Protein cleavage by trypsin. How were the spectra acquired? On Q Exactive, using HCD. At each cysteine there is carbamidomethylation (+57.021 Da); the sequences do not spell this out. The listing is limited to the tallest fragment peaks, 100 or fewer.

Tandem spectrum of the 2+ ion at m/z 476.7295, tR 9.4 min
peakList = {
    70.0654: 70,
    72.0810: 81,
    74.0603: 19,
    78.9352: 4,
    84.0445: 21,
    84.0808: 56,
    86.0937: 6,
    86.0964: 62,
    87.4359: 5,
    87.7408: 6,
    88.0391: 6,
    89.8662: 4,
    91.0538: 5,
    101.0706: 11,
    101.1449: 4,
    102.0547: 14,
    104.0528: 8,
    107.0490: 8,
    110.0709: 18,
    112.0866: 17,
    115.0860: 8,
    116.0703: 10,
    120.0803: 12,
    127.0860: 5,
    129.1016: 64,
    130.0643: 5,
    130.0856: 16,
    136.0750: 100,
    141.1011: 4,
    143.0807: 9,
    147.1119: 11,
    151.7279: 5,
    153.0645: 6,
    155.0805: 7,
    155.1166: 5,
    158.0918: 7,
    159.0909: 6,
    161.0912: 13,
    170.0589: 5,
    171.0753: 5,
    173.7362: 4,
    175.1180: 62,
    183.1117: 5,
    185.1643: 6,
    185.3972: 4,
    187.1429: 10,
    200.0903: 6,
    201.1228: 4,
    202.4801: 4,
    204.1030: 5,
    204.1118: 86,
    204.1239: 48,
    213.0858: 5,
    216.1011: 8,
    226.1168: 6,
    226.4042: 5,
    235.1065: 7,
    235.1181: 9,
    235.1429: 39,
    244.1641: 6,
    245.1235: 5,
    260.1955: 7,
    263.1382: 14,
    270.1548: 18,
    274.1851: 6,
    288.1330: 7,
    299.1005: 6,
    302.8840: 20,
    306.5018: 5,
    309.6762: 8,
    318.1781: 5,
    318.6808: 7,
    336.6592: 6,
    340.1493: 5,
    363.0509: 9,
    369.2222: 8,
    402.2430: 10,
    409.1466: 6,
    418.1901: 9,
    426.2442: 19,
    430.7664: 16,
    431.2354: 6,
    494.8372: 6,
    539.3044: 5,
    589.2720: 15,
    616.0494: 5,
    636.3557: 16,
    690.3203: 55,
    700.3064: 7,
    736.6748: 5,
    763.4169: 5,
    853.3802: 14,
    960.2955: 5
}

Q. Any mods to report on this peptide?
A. Yes, the peptide is modified: dioxidation on M4.

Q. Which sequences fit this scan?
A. VYTM[Dioxidation]GPPR
Chance of being right: 90%

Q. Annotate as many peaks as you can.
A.
70.0654	immonium P
72.0810	immonium V
74.0603	immonium T
104.0528	immonium M
112.0866	immonium R-17
136.0750	immonium Y
158.0918	y1-17
175.1180	y1
235.1429	a2
263.1382	b2
336.6592	y6-18^2
369.2222	y3
418.1901	y7-18^2
426.2442	y4
589.2720	y5
690.3203	y6
853.3802	y7

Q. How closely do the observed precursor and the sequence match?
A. The calculated value is m/z 476.7315, and the resulting error is -4.1 ppm.

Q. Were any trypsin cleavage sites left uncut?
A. Missed cleavages: none.

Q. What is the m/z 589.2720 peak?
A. Identity of m/z 589.2720: y5 - the last 5 residues (MGPPR), charge 1+.